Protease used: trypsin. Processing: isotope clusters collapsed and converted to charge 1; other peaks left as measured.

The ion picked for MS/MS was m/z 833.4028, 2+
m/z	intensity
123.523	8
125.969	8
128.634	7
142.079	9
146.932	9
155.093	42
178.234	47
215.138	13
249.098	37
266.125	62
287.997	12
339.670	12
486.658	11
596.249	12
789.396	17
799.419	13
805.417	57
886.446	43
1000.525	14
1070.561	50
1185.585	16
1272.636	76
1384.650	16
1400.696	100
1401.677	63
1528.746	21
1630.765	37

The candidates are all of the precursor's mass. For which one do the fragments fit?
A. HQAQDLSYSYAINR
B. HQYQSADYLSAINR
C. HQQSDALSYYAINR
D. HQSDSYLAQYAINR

It is C, HQQSDALSYYAINR.

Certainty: 99%
Assignments: y12 1400.696; y11 1272.636; b2 266.125; y9 1070.561; y7 886.446; b2-NH3 249.098; y13 1528.746; y10 1185.585; y6 799.419; b5 596.249